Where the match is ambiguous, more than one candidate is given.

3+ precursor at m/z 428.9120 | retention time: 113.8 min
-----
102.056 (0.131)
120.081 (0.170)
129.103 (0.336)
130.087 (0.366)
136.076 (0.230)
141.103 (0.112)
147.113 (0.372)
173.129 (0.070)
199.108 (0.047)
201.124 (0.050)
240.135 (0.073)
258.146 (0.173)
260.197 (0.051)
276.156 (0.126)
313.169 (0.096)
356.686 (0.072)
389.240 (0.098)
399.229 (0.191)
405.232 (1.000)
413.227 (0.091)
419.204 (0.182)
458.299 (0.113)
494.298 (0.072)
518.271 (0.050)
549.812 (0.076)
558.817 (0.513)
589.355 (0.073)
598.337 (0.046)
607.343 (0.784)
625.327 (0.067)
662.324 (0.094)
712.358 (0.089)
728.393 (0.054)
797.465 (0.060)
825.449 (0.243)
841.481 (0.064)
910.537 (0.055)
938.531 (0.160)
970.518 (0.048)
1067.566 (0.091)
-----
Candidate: APERLESLLEK
P(correct): 99%
Modifications: none
Formula: C56H97N15O19
Calculated mass: 1283.7085 Da
Precursor mass error: +4.4 ppm
Intensity explained: 66%
Cleavages seen: 7 of 10
Residues the ladder does not order: R4-E6, S7-L8
Fragment ions: 147.113 y1; 276.156 y2; 389.240 y3; 589.355 y5; 494.298 y8++; 558.817 y9++; 607.343 y10++; 405.232 y10+++; 129.103 y1-H2O; 130.087 y1-NH3; 258.146 y2-H2O; 549.812 y9-H2O++; 598.337 y10-H2O++; 141.103 a2; 173.129 int(SL-CO); 201.124 int(SL); 625.327 int(PERLE); 102.056 Imm-E

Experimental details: The material is from Homo sapiens. Experimental condition: material: cell line; strain: IGROV1. Enzymatic digestion was performed using trypsin. Fragmentation = HCD.